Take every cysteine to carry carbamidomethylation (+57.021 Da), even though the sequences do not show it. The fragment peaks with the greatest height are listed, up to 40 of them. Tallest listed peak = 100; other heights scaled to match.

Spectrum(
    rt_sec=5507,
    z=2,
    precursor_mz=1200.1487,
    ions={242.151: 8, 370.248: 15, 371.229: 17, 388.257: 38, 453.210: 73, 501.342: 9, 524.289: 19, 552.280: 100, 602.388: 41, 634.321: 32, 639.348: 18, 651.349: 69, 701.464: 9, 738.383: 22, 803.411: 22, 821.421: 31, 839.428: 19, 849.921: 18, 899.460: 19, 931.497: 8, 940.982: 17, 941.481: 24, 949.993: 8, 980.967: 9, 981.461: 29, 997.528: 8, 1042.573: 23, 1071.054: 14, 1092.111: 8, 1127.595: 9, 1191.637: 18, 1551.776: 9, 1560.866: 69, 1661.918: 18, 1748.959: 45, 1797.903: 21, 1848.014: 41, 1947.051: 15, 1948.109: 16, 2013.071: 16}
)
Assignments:
y(3)	388.257
y(4)	501.342
y(5)	602.388
y(6)	701.464
y(14)	1560.866
y(15)	1661.918
y(16)	1748.959
y(17)	1848.014
y(19)²⁺	1042.573
y(20)²⁺	1092.111
b(4)	453.210
b(5)	552.280
b(6)	651.349
b(7)	738.383
b(8)	839.428
b(15)	1551.776
b(16)²⁺	849.921
b(17)	1797.903
b(17)²⁺	899.460
b(18)²⁺	949.993
y(3)-H2O	370.248
y(3)-NH3	371.229
b(8)-H2O	821.421
b(18)-H2O²⁺	940.982
b(18)-NH3²⁺	941.481
b(19)-H2O²⁺	997.528
parent-NH3²⁺	1191.637
internal IQ	242.151
Best hit: SEVHVVSTPTKDAAEFVTIQLK (99%)
Monoisotopic mass: 2398.2744 Da
Mass error: +3.5 ppm
Intensity explained: 79%
Bonds covered: 12 of 21
Source protein: Vitellogenin (NEMVEDRAFT_v1g205229, A7S177)
Location: 1104-1125
Protein's organism: Nematostella vectensis
Precursor neutral mass: 2398.283 Da
Residues the ladder does not order: S1-E2, P9-E15, Q20-K22

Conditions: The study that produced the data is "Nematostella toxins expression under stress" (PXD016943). Sample organism: Nematostella vectensis. Recorded for this sample: material: whole polyps (3 females pooled); strain: North Carolina population; treatment: control (20 °C, normal conditions). The proteins underwent trypsin digestion. Recorded with HCD fragmentation (instrument: Q Exactive).